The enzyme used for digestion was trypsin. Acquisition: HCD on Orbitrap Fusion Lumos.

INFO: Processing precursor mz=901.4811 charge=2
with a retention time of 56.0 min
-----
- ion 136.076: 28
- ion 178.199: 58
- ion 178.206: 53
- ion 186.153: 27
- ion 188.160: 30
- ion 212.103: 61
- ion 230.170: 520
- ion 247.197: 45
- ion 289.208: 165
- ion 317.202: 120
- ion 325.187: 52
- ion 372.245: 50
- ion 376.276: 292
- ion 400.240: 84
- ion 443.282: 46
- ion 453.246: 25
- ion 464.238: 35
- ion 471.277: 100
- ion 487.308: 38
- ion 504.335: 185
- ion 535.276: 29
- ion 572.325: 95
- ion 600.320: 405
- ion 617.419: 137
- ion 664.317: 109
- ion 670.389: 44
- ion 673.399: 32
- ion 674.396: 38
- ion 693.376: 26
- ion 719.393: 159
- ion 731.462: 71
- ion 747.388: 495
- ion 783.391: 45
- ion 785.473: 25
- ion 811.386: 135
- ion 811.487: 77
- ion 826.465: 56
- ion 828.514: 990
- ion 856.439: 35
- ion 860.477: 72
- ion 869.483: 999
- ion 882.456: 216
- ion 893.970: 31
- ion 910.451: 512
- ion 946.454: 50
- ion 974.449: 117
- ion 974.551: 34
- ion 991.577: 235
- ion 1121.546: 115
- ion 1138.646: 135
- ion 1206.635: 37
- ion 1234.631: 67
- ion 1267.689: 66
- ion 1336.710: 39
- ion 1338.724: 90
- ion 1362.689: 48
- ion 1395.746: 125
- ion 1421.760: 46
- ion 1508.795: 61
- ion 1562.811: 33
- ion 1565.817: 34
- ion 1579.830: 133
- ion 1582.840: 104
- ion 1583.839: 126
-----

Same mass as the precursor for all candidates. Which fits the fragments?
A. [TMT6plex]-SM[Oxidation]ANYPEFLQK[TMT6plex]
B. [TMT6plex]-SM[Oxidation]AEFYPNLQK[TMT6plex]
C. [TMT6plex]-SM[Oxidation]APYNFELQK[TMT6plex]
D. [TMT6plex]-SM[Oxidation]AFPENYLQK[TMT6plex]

B, peptide [TMT6plex]-SM[Oxidation]AEFYPNLQK[TMT6plex]. Totals of matched b and y ions: 8 for A, 15 for B, 8 for C and 8 for D.

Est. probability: 0.99
Identified fragments: 376.276 (y1), 504.335 (y2), 617.419 (y3), 731.462 (y4), 828.514 (y5), 991.577 (y6), 1138.646 (y7), 1267.689 (y8), 1338.724 (y9), 317.202 (b1), 464.238 (b2), 535.276 (b3), 664.317 (b4), 811.386 (b5), 974.449 (b6), 487.308 (y2-NH3), 811.487 (y5-NH3), 974.551 (y6-NH3), 1421.760 (y10-CH4SO), 400.240 (b2-CH4SO), 471.277 (b3-CH4SO), 600.320 (b4-CH4SO), 747.388 (b5-CH4SO), 910.451 (b6-CH4SO), 1121.546 (b8-CH4SO), 1234.631 (b9-CH4SO), 1362.689 (b10-CH4SO), 289.208 (a1), 783.391 (a5), 946.454 (a6), 869.483 (parent-CH4SO++), 325.187 (internal PNL), 453.246 (internal PNLQ), 136.076 (Imm-Y), 230.170 (cleaved tag)